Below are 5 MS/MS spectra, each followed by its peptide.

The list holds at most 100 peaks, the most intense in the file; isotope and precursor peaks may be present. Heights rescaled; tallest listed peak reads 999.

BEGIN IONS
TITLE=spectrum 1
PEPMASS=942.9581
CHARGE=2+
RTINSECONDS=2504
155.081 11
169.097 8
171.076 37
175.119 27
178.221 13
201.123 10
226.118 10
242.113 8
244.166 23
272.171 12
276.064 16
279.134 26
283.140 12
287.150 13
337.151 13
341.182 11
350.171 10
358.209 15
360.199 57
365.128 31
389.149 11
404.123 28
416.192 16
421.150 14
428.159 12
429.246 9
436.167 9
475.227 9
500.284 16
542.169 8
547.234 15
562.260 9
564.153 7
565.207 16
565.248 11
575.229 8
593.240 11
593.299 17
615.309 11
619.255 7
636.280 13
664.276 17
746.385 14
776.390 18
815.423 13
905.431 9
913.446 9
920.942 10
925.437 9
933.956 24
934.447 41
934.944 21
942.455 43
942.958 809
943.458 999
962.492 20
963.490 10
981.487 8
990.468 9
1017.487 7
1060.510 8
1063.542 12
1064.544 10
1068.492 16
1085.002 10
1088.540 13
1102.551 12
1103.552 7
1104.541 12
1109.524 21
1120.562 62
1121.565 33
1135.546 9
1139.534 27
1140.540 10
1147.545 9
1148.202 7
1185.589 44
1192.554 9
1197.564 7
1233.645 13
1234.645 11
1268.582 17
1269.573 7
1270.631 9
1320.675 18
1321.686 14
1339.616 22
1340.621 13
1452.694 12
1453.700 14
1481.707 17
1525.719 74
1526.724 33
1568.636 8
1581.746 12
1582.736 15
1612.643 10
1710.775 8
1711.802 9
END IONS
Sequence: FREIAEAYETLSDANR
Confidence: 99%
Mass error: +0.2 ppm
Organism: Homo sapiens
Order not fixed by the main ion series: F1-R2, T10-L11, A14-N15
What each peak is: 175.119 y1 +R | 360.199 y3 +AN | 475.227 y4 +D | 562.260 y5 +S | 776.390 y7 +TL | 905.431 y8 +E | 1068.492 y9 +Y | 1139.534 y10 +A | 1268.582 y11 +E | 1339.616 y12 +A | 1452.694 y13 +I | 1581.746 y14 +E | 746.385 b6 | 1109.524 b9 +AYE | 1525.719 b13 | 1710.775 b15 +AN | 287.150 b2-NH3 | 416.192 b3-NH3 | 1192.554 b10-H2O | 933.956 parent-H2O++ | 934.447 parent-NH3++ | 942.958 parent++ | 934.944 parent-NH3++ M+1 | 943.458 parent++ M+1 | 1140.540 y10 M+1 | 1340.621 y12 M+1 | 1453.700 y13 M+1 | 1526.724 b13 M+1 | 1582.736 y14 M+1

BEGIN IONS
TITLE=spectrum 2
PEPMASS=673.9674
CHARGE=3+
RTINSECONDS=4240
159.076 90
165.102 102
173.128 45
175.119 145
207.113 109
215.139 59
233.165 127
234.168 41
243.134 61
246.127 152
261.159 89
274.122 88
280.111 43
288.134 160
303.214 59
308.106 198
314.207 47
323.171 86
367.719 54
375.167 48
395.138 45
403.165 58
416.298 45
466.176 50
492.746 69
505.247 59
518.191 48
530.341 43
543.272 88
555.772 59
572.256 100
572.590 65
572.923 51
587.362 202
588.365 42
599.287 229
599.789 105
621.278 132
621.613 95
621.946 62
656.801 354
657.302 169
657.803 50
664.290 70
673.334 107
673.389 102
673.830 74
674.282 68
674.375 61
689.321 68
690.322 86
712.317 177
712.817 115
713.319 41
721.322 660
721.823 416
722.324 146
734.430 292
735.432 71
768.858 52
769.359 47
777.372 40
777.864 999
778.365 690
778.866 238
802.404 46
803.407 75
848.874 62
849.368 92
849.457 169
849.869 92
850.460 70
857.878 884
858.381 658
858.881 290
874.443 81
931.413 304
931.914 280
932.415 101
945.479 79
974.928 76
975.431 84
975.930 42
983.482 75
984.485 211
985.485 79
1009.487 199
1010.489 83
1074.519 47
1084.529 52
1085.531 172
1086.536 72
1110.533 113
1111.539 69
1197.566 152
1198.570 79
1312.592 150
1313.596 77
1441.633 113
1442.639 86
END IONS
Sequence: ASFC(cam)LEDSTC(cam)DFGNLKR
Confidence: 99%
Mass error: -1.1 ppm
Organism: Homo sapiens
Order not fixed by the main ion series: none
What each peak is: 175.119 y1 +R | 303.214 y2 +K | 416.298 y3 +L | 530.341 y4 +N | 587.362 y5 +G | 734.430 y6 +F | 367.719 y6++ | 849.457 y7 +D | 1009.487 y8 +C(cam) | 505.247 y8++ | 1110.533 y9 +T | 555.772 y9++ | 1197.566 y10 +S | 599.287 y10++ | 1312.592 y11 +D | 656.801 y11++ | 1441.633 y12 +E | 721.322 y12++ | 777.864 y13++ +L | 857.878 y14++ +C(cam) | 572.256 y14+++ | 931.413 y15++ +F | 621.278 y15+++ | 974.928 y16++ +S | 159.076 b2 +AS | 466.176 b4 +FC(cam) | 712.317 y12-H2O++ | 768.858 y13-H2O++ | 848.874 y14-H2O++ | 849.368 y14-NH3++ | 288.134 b3-H2O | 215.139 LE-CO internal | 243.134 LE internal | 246.127 C(cam)L-CO internal | 274.122 C(cam)L internal | 280.111 FC(cam)-CO internal | 308.106 FC(cam) internal | 395.138 SFC(cam) internal | 403.165 C(cam)LE internal | 518.191 C(cam)LED internal | 572.590 y14+++ M+1 | 572.923 y14+++ M+2 | 588.365 y5 M+1 | 599.789 y10++ M+1 | 621.613 y15+++ M+1 | 621.946 y15+++ M+2 | 657.302 y11++ M+1 | 657.803 y11++ M+2 | 712.817 y12-H2O++ M+1 | 713.319 y12-H2O++ M+2 | 721.823 y12++ M+1 | 722.324 y12++ M+2 | 735.432 y6 M+1 | 769.359 y13-H2O++ M+1 | 778.365 y13++ M+1 | 778.866 y13++ M+2 | 849.869 y14-NH3++ M+1 | 850.460 y7 M+1 | 858.381 y14++ M+1 | 858.881 y14++ M+2 | 931.914 y15++ M+1 | 932.415 y15++ M+2 | 975.431 y16++ M+1 | 975.930 y16++ M+2 | 1010.489 y8 M+1 | 1111.539 y9 M+1 | 1198.570 y10 M+1 | 1313.596 y11 M+1 | 1442.639 y12 M+1

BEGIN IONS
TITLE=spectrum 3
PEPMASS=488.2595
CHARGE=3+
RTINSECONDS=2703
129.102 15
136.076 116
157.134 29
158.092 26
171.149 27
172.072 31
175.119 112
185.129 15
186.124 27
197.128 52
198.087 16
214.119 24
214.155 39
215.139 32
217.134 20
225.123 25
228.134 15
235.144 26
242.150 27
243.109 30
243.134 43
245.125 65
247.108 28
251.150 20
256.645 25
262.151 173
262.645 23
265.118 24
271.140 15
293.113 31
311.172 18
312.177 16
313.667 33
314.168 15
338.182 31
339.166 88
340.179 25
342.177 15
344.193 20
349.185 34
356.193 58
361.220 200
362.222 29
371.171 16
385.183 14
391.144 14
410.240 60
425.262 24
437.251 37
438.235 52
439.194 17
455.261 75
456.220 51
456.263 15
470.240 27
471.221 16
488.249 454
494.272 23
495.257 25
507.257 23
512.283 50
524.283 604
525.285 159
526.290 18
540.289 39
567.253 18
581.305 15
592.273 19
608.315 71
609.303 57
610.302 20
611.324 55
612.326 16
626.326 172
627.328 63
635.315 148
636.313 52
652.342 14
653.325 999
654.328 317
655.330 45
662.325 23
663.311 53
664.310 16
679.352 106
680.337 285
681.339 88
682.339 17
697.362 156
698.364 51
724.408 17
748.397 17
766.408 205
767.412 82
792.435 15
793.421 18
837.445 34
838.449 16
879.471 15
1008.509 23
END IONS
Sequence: QINVGNALEYVSR
Confidence: 99%
Mass error: -0.6 ppm
Organism: Homo sapiens
Order not fixed by the main ion series: Q1-I2
What each peak is: 175.119 y1 +R | 262.151 y2 +S | 361.220 y3 +V | 524.283 y4 +Y | 262.645 y4++ | 653.325 y5 +E | 766.408 y6 +L | 837.445 y7 +A | 1008.509 y9 +GN | 242.150 b2 +QI | 356.193 b3 +N | 455.261 b4 +V | 512.283 b5 +G | 626.326 b6 +N | 697.362 b7 +A | 158.092 y1-NH3 | 245.125 y2-NH3 | 344.193 y3-NH3 | 507.257 y4-NH3 | 635.315 y5-H2O | 748.397 y6-H2O | 225.123 b2-NH3 | 338.182 b3-H2O | 339.166 b3-NH3 | 437.251 b4-H2O | 438.235 b4-NH3 | 494.272 b5-H2O | 495.257 b5-NH3 | 608.315 b6-H2O | 609.303 b6-NH3 | 679.352 b7-H2O | 680.337 b7-NH3 | 792.435 b8-H2O | 793.421 b8-NH3 | 214.155 a2 | 157.134 AL-CO internal | 172.072 GN internal | 185.129 AL internal | 186.124 NV-CO internal | 214.119 NV internal | 215.139 LE-CO internal | 228.134 IN internal | 243.109 GNA internal | 243.134 LE internal | 265.118 EY-CO internal | 271.140 NVG internal | 293.113 EY internal | 314.168 ALE internal | 342.177 VGNA internal | 385.183 NVGN internal | 136.076 imm Y | 362.222 y3 M+1 | 456.263 b4 M+1 | 525.285 y4 M+1 | 526.290 y4 M+2 | 610.302 b6-NH3 M+1 | 627.328 b6 M+1 | 636.313 y5-H2O M+1 | 654.328 y5 M+1 | 655.330 y5 M+2 | 681.339 b7-NH3 M+1 | 682.339 b7-NH3 M+2 | 698.364 b7 M+1 | 767.412 y6 M+1 | 838.449 y7 M+1

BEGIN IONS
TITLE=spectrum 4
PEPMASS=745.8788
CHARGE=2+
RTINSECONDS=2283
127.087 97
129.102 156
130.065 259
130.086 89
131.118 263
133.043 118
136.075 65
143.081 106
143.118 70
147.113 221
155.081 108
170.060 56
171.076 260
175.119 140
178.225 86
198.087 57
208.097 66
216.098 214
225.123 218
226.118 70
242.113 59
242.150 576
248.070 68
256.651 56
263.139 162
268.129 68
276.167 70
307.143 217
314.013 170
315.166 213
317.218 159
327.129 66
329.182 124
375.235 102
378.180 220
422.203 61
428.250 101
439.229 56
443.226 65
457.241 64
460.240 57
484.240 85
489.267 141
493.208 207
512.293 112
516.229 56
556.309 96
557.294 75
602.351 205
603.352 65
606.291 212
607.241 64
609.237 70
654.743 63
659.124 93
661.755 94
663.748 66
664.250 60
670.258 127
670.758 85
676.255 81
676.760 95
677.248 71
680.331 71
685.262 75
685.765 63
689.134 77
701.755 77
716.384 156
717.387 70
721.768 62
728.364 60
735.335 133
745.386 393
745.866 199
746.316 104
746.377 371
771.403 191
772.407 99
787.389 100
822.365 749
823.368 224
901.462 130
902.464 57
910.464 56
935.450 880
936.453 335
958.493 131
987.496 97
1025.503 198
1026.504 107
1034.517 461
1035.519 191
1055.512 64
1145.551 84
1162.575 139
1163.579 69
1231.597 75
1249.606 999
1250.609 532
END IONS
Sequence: LQSQVISELDAC(cam)K
Confidence: 99%
Mass error: -1.1 ppm
Organism: Homo sapiens
Order not fixed by the main ion series: L1-Q2
What each peak is: 147.113 y1 +K | 307.143 y2 +C(cam) | 378.180 y3 +A | 493.208 y4 +D | 606.291 y5 +L | 735.335 y6 +E | 822.365 y7 +S | 935.450 y8 +I | 1034.517 y9 +V | 1162.575 y10 +Q | 1249.606 y11 +S | 242.150 b2 +LQ | 329.182 b3 +S | 457.241 b4 +Q | 556.309 b5 +V | 129.102 y1-H2O | 130.086 y1-NH3 | 1145.551 y10-NH3 | 1231.597 y11-H2O | 680.331 y12-H2O++ | 225.123 b2-NH3 | 439.229 b4-H2O | 198.087 QS-H2O internal | 216.098 QS internal | 315.166 SQV internal | 428.250 SQVI internal | 443.226 QSQV internal | 133.043 imm C(cam) | 823.368 y7 M+1 | 936.453 y8 M+1 | 1035.519 y9 M+1 | 1163.579 y10 M+1 | 1250.609 y11 M+1

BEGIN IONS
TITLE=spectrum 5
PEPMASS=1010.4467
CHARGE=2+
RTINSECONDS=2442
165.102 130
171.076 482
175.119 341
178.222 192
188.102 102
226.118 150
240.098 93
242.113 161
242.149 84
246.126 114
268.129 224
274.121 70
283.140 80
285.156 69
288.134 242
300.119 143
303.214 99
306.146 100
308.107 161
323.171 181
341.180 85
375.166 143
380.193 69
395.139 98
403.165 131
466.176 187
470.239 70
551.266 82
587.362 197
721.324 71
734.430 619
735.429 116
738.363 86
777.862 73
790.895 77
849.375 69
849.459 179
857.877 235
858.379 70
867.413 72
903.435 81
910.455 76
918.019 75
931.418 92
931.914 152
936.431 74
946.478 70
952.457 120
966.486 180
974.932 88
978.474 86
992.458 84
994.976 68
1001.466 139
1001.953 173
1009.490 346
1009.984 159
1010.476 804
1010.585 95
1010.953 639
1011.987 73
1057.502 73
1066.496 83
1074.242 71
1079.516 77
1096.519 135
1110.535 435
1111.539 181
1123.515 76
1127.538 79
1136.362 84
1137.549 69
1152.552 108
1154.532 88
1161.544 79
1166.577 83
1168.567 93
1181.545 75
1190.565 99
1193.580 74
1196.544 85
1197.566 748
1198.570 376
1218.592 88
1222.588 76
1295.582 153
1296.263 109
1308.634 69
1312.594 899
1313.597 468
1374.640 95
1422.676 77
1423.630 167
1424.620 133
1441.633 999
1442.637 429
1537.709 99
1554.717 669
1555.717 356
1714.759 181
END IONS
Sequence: ASFC(cam)LEDSTC(cam)DFGNLKR
Confidence: 99%
Mass error: -1.9 ppm
Organism: Homo sapiens
Order not fixed by the main ion series: T9-C10, G13-L15
What each peak is: 175.119 y1 +R | 303.214 y2 +K | 587.362 y5 +GNL | 734.430 y6 +F | 849.459 y7 +D | 1110.535 y9 +TC(cam) | 1197.566 y10 +S | 1312.594 y11 +D | 1441.633 y12 +E | 721.324 y12++ | 1554.717 y13 +L | 777.862 y13++ | 1714.759 y14 +C(cam) | 857.877 y14++ | 931.418 y15++ +F | 974.932 y16++ +S | 306.146 b3 +ASF | 466.176 b4 +C(cam) | 992.458 y8-NH3 | 1295.582 y11-NH3 | 1423.630 y12-H2O | 1537.709 y13-NH3 | 849.375 y14-NH3++ | 288.134 b3-H2O | 246.126 C(cam)L-CO internal | 274.121 C(cam)L internal | 285.156 GNL internal | 308.107 FC(cam) internal | 395.139 SFC(cam) internal | 403.165 C(cam)LE internal | 735.429 y6 M+1 | 858.379 y14++ M+1 | 931.914 y15++ M+1 | 1111.539 y9 M+1 | 1198.570 y10 M+1 | 1313.597 y11 M+1 | 1442.637 y12 M+1 | 1555.717 y13 M+1

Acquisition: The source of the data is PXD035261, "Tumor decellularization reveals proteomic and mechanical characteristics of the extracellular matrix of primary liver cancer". Sampled organism(s): Homo sapiens. Decellularized ECM scaffolds homogenized, reduced (DTT), alkylated (CAA), deglycosylated (PNGase F), trypsin digested in SDC, C18 stage-tip desalted; nanoLC-MS/MS on ReproSil C18, 90 min gradient, Orbitrap Fusion Lumos, positive mode, DDA with HCD. The enzyme used for digestion was trypsin. Spectra were acquired by HCD fragmentation; the instrument was Orbitrap Fusion Lumos.